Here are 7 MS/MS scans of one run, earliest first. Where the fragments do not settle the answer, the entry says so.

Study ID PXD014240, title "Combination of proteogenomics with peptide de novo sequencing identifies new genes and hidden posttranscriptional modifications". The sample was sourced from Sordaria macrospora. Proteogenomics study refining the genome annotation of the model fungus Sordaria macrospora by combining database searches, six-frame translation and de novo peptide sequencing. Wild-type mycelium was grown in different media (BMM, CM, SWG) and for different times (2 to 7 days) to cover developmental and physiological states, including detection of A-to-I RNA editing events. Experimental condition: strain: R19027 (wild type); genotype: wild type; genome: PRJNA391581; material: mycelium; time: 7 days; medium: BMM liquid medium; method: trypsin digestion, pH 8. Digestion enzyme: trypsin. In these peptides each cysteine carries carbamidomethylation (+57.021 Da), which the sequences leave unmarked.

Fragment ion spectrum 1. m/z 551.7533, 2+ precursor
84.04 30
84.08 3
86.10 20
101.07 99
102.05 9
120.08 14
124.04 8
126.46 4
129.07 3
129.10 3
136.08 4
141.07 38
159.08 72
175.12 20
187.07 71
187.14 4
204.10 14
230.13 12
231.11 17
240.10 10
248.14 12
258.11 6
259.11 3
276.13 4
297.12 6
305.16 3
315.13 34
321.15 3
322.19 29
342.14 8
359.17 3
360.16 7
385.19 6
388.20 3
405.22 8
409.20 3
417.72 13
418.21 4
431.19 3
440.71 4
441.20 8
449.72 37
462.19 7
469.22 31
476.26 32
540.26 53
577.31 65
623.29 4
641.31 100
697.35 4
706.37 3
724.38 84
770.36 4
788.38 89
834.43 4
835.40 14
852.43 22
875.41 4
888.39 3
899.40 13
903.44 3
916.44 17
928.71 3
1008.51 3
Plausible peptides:
- GEQFTAM(ox)FR - 0.99
Modifications: oxidation on M7 | Mass error: +0.6 ppm | Termini: one end was not made by the enzyme
Marked peaks:
84.04 30 imm E-H2O
84.08 3 unknown
86.10 20 unknown
101.07 99 imm Q
102.05 9 imm E
120.08 14 imm F
124.04 8 unknown
126.46 4 unknown
129.07 3 unknown
129.10 3 unknown
136.08 4 unknown
141.07 38 unknown
159.08 72 a2
175.12 20 y1
187.07 71 b2
187.14 4 unknown
204.10 14 unknown
230.13 12 unknown
231.11 17 unknown
240.10 10 EQ-H2O internal
248.14 12 QF-CO internal
258.11 6 EQ internal
259.11 3 unknown
276.13 4 QF internal
297.12 6 b3-H2O
305.16 3 y2-NH3
315.13 34 b3
321.15 3 y5^2+
322.19 29 y2
342.14 8 unknown
359.17 3 unknown
360.16 7 unknown
385.19 6 unknown
388.20 3 unknown
405.22 8 y3-CH4SO
409.20 3 unknown
417.72 13 unknown
418.21 4 unknown
431.19 3 unknown
440.71 4 unknown
441.20 8 unknown
449.72 37 y7-H2O^2+
462.19 7 b4
469.22 31 y3
476.26 32 y4-CH4SO
540.26 53 y4
577.31 65 y5-CH4SO
623.29 4 y5-H2O
641.31 100 y5
697.35 4 unknown
706.37 3 unknown
724.38 84 y6-CH4SO
770.36 4 y6-H2O
788.38 89 y6
834.43 4 unknown
835.40 14 unknown
852.43 22 y7-CH4SO
875.41 4 unknown
888.39 3 unknown
899.40 13 y7-NH3
903.44 3 unknown
916.44 17 y7
928.71 3 unknown
1008.51 3 unknown

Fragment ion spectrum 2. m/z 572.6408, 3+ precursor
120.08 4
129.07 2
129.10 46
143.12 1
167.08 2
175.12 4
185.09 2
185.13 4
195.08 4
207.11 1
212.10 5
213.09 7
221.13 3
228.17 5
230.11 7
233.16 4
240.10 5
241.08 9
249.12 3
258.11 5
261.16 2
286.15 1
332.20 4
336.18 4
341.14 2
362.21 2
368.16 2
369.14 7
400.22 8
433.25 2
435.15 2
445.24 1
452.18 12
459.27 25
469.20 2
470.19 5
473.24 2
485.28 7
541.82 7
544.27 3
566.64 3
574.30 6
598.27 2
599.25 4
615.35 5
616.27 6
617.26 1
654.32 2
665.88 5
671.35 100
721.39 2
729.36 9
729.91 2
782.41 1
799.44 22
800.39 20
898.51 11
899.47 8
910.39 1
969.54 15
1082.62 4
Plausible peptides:
- QEQTFIAVKPDGVQR - 0.99
Modifications: none | Mass error: +0.2 ppm | Termini: one end was not made by the enzyme
Marked peaks:
120.08 4 imm F
129.07 2 unknown
129.10 46 unknown
143.12 1 unknown
167.08 2 unknown
175.12 4 y1
185.09 2 PD-CO internal
185.13 4 IA internal
195.08 4 unknown
207.11 1 unknown
212.10 5 unknown
213.09 7 PD internal
221.13 3 TF-CO internal
228.17 5 VK internal
230.11 7 a2
233.16 4 FI-CO internal
240.10 5 b2-H2O
241.08 9 b2-NH3
249.12 3 TF internal
258.11 5 b2
261.16 2 FI internal
286.15 1 y2-NH3
332.20 4 FIA internal
336.18 4 y6^2+
341.14 2 unknown
362.21 2 TFI internal
368.16 2 b3-H2O
369.14 7 b3-NH3
400.22 8 y7^2+
433.25 2 TFIA internal
435.15 2 unknown
445.24 1 unknown
452.18 12 unknown
459.27 25 y4
469.20 2 b4-H2O
470.19 5 b4-NH3
473.24 2 unknown
485.28 7 y9^2+
541.82 7 y10^2+
544.27 3 unknown
566.64 3 prec-H2O^3+
574.30 6 y5
598.27 2 unknown
599.25 4 unknown
615.35 5 y11^2+
616.27 6 b5-H2O
617.26 1 b5-NH3
654.32 2 y6-NH3
665.88 5 y12^2+
671.35 100 y6
721.39 2 y13-NH3^2+
729.36 9 b6-H2O
729.91 2 y13^2+
782.41 1 y7-NH3
799.44 22 y7
800.39 20 b7-H2O
898.51 11 y8
899.47 8 b8-H2O
910.39 1 unknown
969.54 15 y9
1082.62 4 y10

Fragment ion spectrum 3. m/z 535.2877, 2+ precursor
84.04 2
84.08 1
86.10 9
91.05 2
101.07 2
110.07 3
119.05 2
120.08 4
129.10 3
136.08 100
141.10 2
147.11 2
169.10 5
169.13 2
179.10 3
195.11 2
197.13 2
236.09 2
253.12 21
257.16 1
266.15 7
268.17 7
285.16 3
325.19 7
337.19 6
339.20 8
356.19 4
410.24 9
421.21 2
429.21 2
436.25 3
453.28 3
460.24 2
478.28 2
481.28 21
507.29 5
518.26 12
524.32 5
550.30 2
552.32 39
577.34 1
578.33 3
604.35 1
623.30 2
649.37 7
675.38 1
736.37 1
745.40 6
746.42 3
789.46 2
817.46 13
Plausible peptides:
- APVAAAAPPAYA - 0.99
Modifications: none | Mass error: +0.4 ppm | Termini: one end was not made by the enzyme
Marked peaks:
84.04 2 unknown
84.08 1 unknown
86.10 9 unknown
91.05 2 unknown
101.07 2 unknown
110.07 3 unknown
119.05 2 unknown
120.08 4 unknown
129.10 3 unknown
136.08 100 imm Y
141.10 2 a2
147.11 2 unknown
169.10 5 b2
169.13 2 PV-CO internal
179.10 3 unknown
195.11 2 PP internal
197.13 2 PV internal
236.09 2 unknown
253.12 21 y2
257.16 1 unknown
266.15 7 APP internal
268.17 7 b3
285.16 3 AAAA internal
325.19 7 unknown
337.19 6 AAPP internal
339.20 8 b4
356.19 4 unknown
410.24 9 b5
421.21 2 y4
429.21 2 PPAY internal
436.25 3 unknown
453.28 3 a6
460.24 2 unknown
478.28 2 unknown
481.28 21 b6
507.29 5 unknown
518.26 12 y5
524.32 5 a7
550.30 2 unknown
552.32 39 b7
577.34 1 unknown
578.33 3 unknown
604.35 1 unknown
623.30 2 unknown
649.37 7 b8
675.38 1 unknown
736.37 1 unknown
745.40 6 unknown
746.42 3 b9
789.46 2 a10
817.46 13 b10

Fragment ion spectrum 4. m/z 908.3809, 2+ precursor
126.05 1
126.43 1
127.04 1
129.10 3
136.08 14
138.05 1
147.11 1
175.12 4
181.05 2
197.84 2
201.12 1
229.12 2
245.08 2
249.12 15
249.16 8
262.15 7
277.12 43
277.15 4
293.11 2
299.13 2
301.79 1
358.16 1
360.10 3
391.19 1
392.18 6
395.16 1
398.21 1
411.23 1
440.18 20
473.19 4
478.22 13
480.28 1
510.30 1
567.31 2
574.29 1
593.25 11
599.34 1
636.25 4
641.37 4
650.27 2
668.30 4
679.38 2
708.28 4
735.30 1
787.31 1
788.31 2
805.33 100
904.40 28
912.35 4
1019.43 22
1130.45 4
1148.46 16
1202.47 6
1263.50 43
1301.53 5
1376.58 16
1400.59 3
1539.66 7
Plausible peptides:
- FEYLDEDVPDDSESR - 0.99
Modifications: none | Mass error: -0.6 ppm | Termini: one end was not made by the enzyme
Marked peaks:
126.05 1 unknown
126.43 1 unknown
127.04 1 unknown
129.10 3 unknown
136.08 14 imm Y
138.05 1 unknown
147.11 1 unknown
175.12 4 y1
181.05 2 unknown
197.84 2 unknown
201.12 1 LD-CO internal
229.12 2 LD internal
245.08 2 DE internal
249.12 15 a2
249.16 8 YL-CO internal
262.15 7 y2
277.12 43 b2
277.15 4 YL internal
293.11 2 EY internal
299.13 2 unknown
301.79 1 unknown
358.16 1 LDE internal
360.10 3 DED internal
391.19 1 y3
392.18 6 YLD internal
395.16 1 unknown
398.21 1 unknown
411.23 1 unknown
440.18 20 b3
473.19 4 LDED internal
478.22 13 y4
480.28 1 unknown
510.30 1 unknown
567.31 2 unknown
574.29 1 unknown
593.25 11 y5
599.34 1 unknown
636.25 4 unknown
641.37 4 unknown
650.27 2 b5-H2O
668.30 4 b5
679.38 2 unknown
708.28 4 y6
735.30 1 unknown
787.31 1 y7-H2O
788.31 2 y7-NH3
805.33 100 y7
904.40 28 y8
912.35 4 b7
1019.43 22 y9
1130.45 4 y10-H2O
1148.46 16 y10
1202.47 6 unknown
1263.50 43 y11
1301.53 5 unknown
1376.58 16 y12
1400.59 3 unknown
1539.66 7 unknown

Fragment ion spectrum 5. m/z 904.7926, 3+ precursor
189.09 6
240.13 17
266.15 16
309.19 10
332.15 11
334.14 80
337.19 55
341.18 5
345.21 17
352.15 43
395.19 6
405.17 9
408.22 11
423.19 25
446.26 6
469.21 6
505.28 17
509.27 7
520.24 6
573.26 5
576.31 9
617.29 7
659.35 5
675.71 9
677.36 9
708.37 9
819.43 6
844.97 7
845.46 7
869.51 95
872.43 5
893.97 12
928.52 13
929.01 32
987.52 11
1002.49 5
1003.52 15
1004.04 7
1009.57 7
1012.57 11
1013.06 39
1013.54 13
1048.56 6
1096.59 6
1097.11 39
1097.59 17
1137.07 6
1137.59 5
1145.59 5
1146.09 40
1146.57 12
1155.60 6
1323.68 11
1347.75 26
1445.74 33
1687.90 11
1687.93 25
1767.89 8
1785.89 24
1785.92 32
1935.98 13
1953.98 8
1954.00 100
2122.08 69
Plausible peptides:
- STYAPAPAPAPAATPLQAS(ph)PPKTTPTK - 0.85
Modifications: phosphorylation on S19 | Mass error: -0.4 ppm
Marked peaks:
189.09 6 b2
240.13 17 APA internal
266.15 16 PAP internal
309.19 10 unknown
332.15 11 unknown
334.14 80 b3-H2O
337.19 55 APAP internal
341.18 5 PAAT internal
345.21 17 y3
352.15 43 b3
395.19 6 a4
405.17 9 b4-H2O
408.22 11 PAPAA internal
423.19 25 b4
446.26 6 y4
469.21 6 unknown
505.28 17 y10-H3PO4^2+
509.27 7 PAPAAT internal
520.24 6 b5
573.26 5 b6-H2O
576.31 9 unknown
617.29 7 unknown
659.35 5 unknown
675.71 9 unknown
677.36 9 unknown
708.37 9 unknown
819.43 6 unknown
844.97 7 unknown
845.46 7 unknown
869.51 95 y8
872.43 5 unknown
893.97 12 unknown
928.52 13 y19-H3PO4^2+
929.01 32 unknown
987.52 11 unknown
1002.49 5 unknown
1003.52 15 unknown
1004.04 7 unknown
1009.57 7 y10-H3PO4
1012.57 11 y21-H3PO4^2+
1013.06 39 unknown
1013.54 13 unknown
1048.56 6 unknown
1096.59 6 y23-H3PO4^2+
1097.11 39 unknown
1097.59 17 unknown
1137.07 6 y23-NH3^2+
1137.59 5 unknown
1145.59 5 y23^2+
1146.09 40 unknown
1146.57 12 unknown
1155.60 6 unknown
1323.68 11 unknown
1347.75 26 y13-H3PO4
1445.74 33 y13
1687.90 11 unknown
1687.93 25 y17-H3PO4
1767.89 8 y17-H2O
1785.89 24 unknown
1785.92 32 y17
1935.98 13 y19-H2O
1953.98 8 unknown
1954.00 100 y19
2122.08 69 y21

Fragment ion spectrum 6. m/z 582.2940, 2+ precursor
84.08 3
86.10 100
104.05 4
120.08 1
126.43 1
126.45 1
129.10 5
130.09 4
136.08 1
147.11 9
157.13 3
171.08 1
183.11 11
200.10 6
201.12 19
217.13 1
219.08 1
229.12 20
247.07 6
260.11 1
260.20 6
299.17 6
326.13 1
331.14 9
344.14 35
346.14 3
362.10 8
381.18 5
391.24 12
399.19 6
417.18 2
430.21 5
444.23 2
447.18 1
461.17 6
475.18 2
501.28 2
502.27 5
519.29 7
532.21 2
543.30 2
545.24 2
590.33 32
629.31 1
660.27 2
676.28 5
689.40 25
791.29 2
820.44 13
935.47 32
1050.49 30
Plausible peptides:
- IDDMVAQMIK - 0.99
Modifications: none | Mass error: +0.7 ppm | Termini: one end was not made by the enzyme
Marked peaks:
84.08 3 imm K-NH3
86.10 100 imm L/I
104.05 4 imm M
120.08 1 unknown
126.43 1 unknown
126.45 1 unknown
129.10 5 y1-H2O
130.09 4 y1-NH3
136.08 1 unknown
147.11 9 y1
157.13 3 unknown
171.08 1 unknown
183.11 11 unknown
200.10 6 AQ internal
201.12 19 a2
217.13 1 unknown
219.08 1 DM-CO internal
229.12 20 b2
247.07 6 DM internal
260.11 1 QM internal
260.20 6 y2
299.17 6 VAQ internal
326.13 1 b3-H2O
331.14 9 AQM internal
344.14 35 b3
346.14 3 DMV internal
362.10 8 DDM internal
381.18 5 unknown
391.24 12 y3
399.19 6 unknown
417.18 2 DMVA internal
430.21 5 MVAQ internal
444.23 2 AQMI internal
447.18 1 unknown
461.17 6 DDMV internal
475.18 2 b4
501.28 2 y4-H2O
502.27 5 y4-NH3
519.29 7 y4
532.21 2 unknown
543.30 2 unknown
545.24 2 unknown
590.33 32 y5
629.31 1 unknown
660.27 2 unknown
676.28 5 unknown
689.40 25 y6
791.29 2 unknown
820.44 13 y7
935.47 32 y8
1050.49 30 y9

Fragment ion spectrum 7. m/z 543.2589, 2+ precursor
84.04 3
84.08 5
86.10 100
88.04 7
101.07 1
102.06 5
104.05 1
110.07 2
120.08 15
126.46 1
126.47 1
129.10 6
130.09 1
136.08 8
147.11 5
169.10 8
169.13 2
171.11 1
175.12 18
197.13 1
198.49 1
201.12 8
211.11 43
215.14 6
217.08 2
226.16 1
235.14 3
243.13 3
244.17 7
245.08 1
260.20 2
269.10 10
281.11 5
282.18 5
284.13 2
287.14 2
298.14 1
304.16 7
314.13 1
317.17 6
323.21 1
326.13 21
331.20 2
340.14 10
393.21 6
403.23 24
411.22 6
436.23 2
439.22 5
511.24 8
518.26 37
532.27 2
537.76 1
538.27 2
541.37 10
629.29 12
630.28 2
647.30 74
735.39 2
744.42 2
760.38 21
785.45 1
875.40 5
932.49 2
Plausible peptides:
- LN(-nh3)DIEDVER - 0.75
Marked peaks:
84.04 3 imm E-H2O
84.08 5 unknown
86.10 100 imm L/I
88.04 7 imm D
101.07 1 unknown
102.06 5 imm E
104.05 1 unknown
110.07 2 unknown
120.08 15 unknown
126.46 1 unknown
126.47 1 unknown
129.10 6 unknown
130.09 1 unknown
136.08 8 unknown
147.11 5 unknown
169.10 8 unknown
169.13 2 unknown
171.11 1 unknown
175.12 18 y1
197.13 1 unknown
198.49 1 unknown
201.12 8 unknown
211.11 43 b2
215.14 6 IE-CO internal
217.08 2 ED-CO internal
226.16 1 unknown
235.14 3 unknown
243.13 3 IE internal
244.17 7 unknown
245.08 1 ED internal
260.20 2 unknown
269.10 10 unknown
281.11 5 unknown
282.18 5 unknown
284.13 2 unknown
287.14 2 y2-NH3
298.14 1 a3
304.16 7 y2
314.13 1 unknown
317.17 6 unknown
323.21 1 unknown
326.13 21 b3
331.20 2 unknown
340.14 10 unknown
393.21 6 unknown
403.23 24 y3
411.22 6 a4
436.23 2 unknown
439.22 5 b4
511.24 8 unknown
518.26 37 y4
532.27 2 unknown
537.76 1 unknown
538.27 2 unknown
541.37 10 unknown
629.29 12 y5-H2O
630.28 2 unknown
647.30 74 y5
735.39 2 unknown
744.42 2 unknown
760.38 21 y6
785.45 1 unknown
875.40 5 unknown
932.49 2 unknown